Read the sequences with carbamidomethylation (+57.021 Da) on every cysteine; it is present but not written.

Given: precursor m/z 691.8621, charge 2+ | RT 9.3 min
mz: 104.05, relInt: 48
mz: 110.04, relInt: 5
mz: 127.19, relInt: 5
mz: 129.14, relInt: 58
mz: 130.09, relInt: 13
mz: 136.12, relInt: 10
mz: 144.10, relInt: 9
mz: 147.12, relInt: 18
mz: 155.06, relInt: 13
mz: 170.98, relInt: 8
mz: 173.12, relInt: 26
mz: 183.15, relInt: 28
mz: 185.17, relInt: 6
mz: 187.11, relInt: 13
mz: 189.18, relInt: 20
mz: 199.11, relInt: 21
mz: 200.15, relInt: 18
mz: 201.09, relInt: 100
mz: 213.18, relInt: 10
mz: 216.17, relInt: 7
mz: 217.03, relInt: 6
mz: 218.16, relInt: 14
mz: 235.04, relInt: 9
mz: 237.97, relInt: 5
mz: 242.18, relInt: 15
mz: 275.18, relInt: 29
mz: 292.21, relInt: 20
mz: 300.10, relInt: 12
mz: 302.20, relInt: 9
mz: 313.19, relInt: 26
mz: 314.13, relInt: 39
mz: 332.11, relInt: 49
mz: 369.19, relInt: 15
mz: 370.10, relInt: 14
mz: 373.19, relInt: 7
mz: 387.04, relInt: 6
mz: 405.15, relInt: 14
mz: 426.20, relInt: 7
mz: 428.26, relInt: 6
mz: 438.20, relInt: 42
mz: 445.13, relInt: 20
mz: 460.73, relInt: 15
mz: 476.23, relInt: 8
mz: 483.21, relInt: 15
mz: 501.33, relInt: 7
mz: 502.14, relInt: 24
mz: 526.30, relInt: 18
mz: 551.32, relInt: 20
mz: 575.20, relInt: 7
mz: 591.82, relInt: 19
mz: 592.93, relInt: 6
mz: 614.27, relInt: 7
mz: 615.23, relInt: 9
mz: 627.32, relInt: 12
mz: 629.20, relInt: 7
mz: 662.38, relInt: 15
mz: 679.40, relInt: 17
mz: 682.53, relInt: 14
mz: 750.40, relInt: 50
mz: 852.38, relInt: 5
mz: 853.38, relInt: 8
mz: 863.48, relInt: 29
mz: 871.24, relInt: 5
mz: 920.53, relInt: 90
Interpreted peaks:
201.09  b2
920.53  y8
129.14  y1-H2O
750.40  y6
332.11  b3
104.05  M immonium
438.20  y3
314.13  b3-H2O
863.48  y7
275.18  y2
183.15  b2-H2O
173.12  a2
502.14  b5-H2O
551.32  y4
445.13  b4-H2O
591.82  y10++
526.30  y9++
147.12  y1
679.40  y5
460.73  y8++
662.38  y5-NH3
627.32  y11++
136.12  Y immonium
615.23  b6-H2O
Call: EAMMGLAQIYKK (prob. 60%); or EAMMGLAQLYKK (prob. 35%)
Neutral mass: 1381.710 Da

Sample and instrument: Protease: trypsin. Run on Orbitrap Fusion Lumos. Fragment masses are of low resolution, good to about 0.5 m/z.